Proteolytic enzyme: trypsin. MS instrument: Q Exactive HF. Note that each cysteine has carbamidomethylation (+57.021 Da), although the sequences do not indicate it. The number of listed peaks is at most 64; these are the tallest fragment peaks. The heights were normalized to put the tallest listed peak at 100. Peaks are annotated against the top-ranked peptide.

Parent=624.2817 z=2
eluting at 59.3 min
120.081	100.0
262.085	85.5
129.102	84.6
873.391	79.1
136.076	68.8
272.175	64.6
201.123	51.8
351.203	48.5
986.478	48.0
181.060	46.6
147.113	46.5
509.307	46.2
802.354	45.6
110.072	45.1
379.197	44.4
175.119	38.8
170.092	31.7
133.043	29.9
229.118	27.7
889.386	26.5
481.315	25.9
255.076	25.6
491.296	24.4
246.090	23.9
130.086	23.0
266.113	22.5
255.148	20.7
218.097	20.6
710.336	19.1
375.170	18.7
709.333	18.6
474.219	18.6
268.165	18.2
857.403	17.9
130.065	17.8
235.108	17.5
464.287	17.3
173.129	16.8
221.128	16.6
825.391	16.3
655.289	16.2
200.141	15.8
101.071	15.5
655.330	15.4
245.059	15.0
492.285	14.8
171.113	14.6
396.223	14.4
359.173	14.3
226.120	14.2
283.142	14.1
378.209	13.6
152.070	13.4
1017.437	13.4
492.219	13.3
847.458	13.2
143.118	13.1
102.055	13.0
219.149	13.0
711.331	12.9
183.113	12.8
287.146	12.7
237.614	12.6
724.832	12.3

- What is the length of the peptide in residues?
  The peptide has 10 residues.

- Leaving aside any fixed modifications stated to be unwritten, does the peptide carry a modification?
  Yes, namely oxidation on M2.

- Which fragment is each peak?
  175.12 y1 | 492.22 y4 | 655.29 y5 | 802.35 y6 | 873.39 y7 | 986.48 y8 | 262.09 b2 | 375.17 b3 | 245.06 b2-NH3 | 120.08 Imm-F | 136.08 Imm-Y

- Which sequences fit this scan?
  NM(+15.99)IAFYDMAR
P(correct): 99%